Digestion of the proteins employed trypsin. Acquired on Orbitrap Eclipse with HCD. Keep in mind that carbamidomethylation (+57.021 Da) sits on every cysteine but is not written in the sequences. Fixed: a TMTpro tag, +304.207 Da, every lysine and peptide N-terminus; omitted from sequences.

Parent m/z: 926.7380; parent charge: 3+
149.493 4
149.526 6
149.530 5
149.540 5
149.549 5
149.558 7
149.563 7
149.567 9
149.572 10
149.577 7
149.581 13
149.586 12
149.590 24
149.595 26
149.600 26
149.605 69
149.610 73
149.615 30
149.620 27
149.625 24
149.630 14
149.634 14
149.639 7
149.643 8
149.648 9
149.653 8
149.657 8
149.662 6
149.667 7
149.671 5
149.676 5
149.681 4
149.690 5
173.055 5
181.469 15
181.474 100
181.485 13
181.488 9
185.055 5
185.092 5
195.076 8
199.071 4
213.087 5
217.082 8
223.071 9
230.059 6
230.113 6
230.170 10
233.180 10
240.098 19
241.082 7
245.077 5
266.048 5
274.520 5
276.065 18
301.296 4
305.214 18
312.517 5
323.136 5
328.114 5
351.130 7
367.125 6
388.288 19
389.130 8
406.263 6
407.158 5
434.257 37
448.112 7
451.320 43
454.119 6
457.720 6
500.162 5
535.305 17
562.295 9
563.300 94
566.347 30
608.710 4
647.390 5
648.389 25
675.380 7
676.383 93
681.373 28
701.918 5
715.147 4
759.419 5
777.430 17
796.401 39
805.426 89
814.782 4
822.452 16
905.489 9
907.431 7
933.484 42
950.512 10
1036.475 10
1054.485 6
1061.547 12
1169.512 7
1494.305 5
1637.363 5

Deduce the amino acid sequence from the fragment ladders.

The precursor ion (m/z 926.7380, charge 3+) has a neutral mass of 2777.192 Da.

The y series goes from the C-terminus, and its starting value is water plus a proton (19.018):
y1 451.320: +432.302 = K(+304.21)
y2 566.347: +115.027 = D
y3 681.373: +115.026 = D
y4 796.401: +115.028 = D
y6 1054.485: +258.084 = tentatively E + E
y7 1169.512: +115.027 = D
MH+ exceeds the last y ion by 1608.69, corresponding to unidentified residues

The b series is read from the N-terminus and starts from a proton (1.007):
b1 434.257: +433.250 = E with the terminal +304.21
b2 563.300: +129.043 = E
b3 676.383: +113.083 = L/I
b4 805.426: +129.043 = E
b5 933.484: +128.058 = Q
b6 1061.547: +128.063 = Q

Across the two ladders, b 1061.547 to the complement of y 1169.512: 548.15 = unidentified residues

These singly charged ions give only part of the sequence: EELEQQ{548.15}D{258.084}DDDK. Mass does not tell L from I, so L stands for either.

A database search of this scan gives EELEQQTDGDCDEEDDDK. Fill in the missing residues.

Gap 548.15 -> TDGDC[Carbamidomethyl] (548.154)
Gap 258.084 -> EE (258.085)
Peptide mass: 2777.195 Da (calculated).

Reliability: 0.99
Marked peaks: 305.214 (whole tag) | 389.130 (int(TDGD)) | 406.263 (a1) | 434.257 (b1) | 448.112 (int(DGDC)) | 451.320 (y1) | 535.305 (a2) | 563.300 (b2) | 566.347 (y2) | 648.389 (a3) | 676.383 (b3) | 681.373 (y3) | 777.430 (a4) | 796.401 (y4) | 805.426 (b4) | 905.489 (a5) | 907.431 (y5-H2O) | 933.484 (b5) | 1036.475 (y6-H2O) | 1054.485 (y6) | 1061.547 (b6) | 1169.512 (y7)